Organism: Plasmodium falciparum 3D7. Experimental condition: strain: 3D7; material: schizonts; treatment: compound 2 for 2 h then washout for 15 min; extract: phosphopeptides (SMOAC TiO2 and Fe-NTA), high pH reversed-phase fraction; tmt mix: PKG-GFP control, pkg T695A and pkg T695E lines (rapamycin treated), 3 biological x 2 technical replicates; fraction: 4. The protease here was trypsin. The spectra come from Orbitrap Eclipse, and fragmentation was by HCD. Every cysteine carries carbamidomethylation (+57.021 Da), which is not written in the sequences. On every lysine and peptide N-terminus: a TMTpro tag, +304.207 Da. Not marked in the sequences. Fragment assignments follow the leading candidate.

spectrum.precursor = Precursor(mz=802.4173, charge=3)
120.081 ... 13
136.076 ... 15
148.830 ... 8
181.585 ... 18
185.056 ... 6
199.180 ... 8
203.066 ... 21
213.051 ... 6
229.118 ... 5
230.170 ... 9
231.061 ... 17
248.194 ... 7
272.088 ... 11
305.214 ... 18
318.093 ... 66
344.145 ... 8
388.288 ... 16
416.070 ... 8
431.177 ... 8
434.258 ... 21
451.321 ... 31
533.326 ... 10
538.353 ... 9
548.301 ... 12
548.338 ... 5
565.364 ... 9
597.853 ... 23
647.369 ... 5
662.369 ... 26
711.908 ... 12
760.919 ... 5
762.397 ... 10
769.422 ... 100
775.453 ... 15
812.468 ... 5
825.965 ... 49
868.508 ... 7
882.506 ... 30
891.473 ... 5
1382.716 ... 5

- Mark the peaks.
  {"769.42": "b8++", "318.09": "y3-H3PO4+", "825.97": "b9++", "882.51": "b10++", "597.85": "b5++", "434.26": "b1+", "203.07": "y2-H3PO4+", "305.21": "cleaved tag", "231.06": "internal-DD", "548.30": "b2+", "711.91": "b7++", "762.40": "b4+", "416.07": "y3+", "344.15": "internal-LDD", "431.18": "y4-H3PO4+", "647.37": "b3+", "548.34": "internal-DK", "229.12": "internal-LD"}

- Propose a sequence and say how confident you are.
    ENVDKLDDLLLIDS[Phospho]D [0.99]

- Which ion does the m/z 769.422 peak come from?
  The signal at m/z 769.422 corresponds to b8++, namely the first 8 residues (ENVDKLDD), charge 2+.

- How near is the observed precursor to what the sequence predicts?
  The deviation from the calculated m/z of 802.4163 is +1.2 ppm.

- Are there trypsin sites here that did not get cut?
  Missed sites: 1, after K5.

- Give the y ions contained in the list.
  y3.